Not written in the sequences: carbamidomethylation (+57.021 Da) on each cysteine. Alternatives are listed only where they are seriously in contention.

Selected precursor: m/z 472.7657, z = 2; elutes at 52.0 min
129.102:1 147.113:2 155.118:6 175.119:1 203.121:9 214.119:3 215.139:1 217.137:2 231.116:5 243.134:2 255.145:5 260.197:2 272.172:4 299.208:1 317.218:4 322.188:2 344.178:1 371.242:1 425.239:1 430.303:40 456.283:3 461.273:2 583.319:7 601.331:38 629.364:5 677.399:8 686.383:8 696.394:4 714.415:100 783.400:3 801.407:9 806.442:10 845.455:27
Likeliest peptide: VMLETVPR
Match confidence: 0.99
Calculated mass: 943.5161 Da
Precursor error: +0.8 ppm
Matched intensity: 63%
Bond coverage: 6 of 7
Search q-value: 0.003
Observed mass: 943.517 Da
Termini: one end was not made by the enzyme
Peaks accounted for:
- y1, 175.119
- a2, 203.121
- internal LE-CO, 215.139
- b2, 231.116
- internal LE, 243.134
- y2-NH3, 255.145
- y2, 272.172
- y3, 371.242
- y5-H2O, 583.319
- y5, 601.331
- y6, 714.415
- y7, 845.455

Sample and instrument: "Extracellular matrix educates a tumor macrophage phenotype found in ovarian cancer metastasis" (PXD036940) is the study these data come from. The analysed material came from Homo sapiens. The study asks whether the tumor extracellular matrix directly educates tumor-associated macrophage phenotypes in ovarian cancer omental metastasis. Patient metastatic tissues were decellularized, and their ECM composition was profiled by ECM-focused proteomics; these profiles were grouped into ECM composition groups and related to disease score and immune cell counts. Monocytes were then cultured on the decellularized tissues. Experimental condition: clinical group: ovarian cancer metastasis; extract: ECM enrichment, urea solubilization, trypsin digest. Digestion of the proteins employed trypsin. Measurements were performed with Q Exactive as the instrument.